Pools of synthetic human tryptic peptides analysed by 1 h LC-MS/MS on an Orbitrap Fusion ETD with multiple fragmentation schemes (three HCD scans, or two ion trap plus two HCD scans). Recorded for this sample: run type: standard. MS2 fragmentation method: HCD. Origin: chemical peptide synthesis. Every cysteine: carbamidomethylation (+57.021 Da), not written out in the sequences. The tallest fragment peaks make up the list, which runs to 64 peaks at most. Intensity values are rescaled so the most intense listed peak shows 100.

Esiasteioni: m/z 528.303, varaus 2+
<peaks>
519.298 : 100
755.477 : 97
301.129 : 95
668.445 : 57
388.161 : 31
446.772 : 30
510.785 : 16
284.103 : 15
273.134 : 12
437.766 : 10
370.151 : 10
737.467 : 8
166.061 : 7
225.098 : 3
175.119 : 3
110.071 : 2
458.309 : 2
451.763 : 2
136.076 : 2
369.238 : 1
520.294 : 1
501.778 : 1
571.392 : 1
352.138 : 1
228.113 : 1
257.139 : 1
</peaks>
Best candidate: YHSPLGLLR
Confidence: almost certain
Formula: C49H78N14O12; Intensity explained: 91%; Precursor neutral mass: 1054.591 Da; Residues whose order the peaks leave open: G6-L8
Annotation:
- 110.071: immonium H
- 136.076: immonium Y
- 175.119: y1+
- 225.098: int. HS
- 273.134: a2+
- 301.129: b2+
- 369.238: y7-H2O++
- 370.151: b3-H2O+
- 388.161: b3+
- 437.766: y8-H2O++
- 446.772: y8++
- 458.309: y4+
- 519.298: p-H2O++
- 571.392: y5+
- 668.445: y6+
- 737.467: y7-H2O+
- 755.477: y7+